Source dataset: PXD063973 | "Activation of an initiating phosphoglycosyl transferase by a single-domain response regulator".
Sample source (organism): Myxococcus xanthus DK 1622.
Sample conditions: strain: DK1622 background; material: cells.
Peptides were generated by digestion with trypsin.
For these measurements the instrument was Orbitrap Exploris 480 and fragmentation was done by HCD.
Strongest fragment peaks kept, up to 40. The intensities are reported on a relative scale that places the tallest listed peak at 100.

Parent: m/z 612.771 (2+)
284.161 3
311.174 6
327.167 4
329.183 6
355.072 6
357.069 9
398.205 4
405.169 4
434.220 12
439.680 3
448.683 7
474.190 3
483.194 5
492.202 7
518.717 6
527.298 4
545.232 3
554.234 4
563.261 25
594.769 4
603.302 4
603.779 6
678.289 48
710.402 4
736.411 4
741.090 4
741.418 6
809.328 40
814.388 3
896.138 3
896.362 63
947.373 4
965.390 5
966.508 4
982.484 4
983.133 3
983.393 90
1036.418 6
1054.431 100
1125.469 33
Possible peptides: {"VAASSMDEC(cam)VR": "secure, 99%"}
Formula: C47H81N15O19S2
Share of listed intensity explained: 85%
Bonds covered: 8 of 10
Source protein: WD domain G-beta repeat protein (MXAN_1658, Q1DBR3)
Taxon: Myxococcus xanthus
Precursor neutral mass: 1223.527 Da
Residues the ladder does not order: C9-R11
Peak assignments:
| m/z | ion |
|---|---|
| 311.174 | b4-18 |
| 329.183 | b4 |
| 398.205 | b5-18 |
| 405.169 | y6^2+ |
| 434.220 | y3 |
| 439.680 | y7-18^2+ |
| 448.683 | y7^2+ |
| 483.194 | y8-18^2+ |
| 492.202 | y8^2+ |
| 518.717 | y9-18^2+ |
| 554.234 | y10-18^2+ |
| 563.261 | y4 |
| 678.289 | y5 |
| 809.328 | y6 |
| 896.362 | y7 |
| 965.390 | y8-18 |
| 983.393 | y8 |
| 1036.418 | y9-18 |
| 1054.431 | y9 |
| 1125.469 | y10 |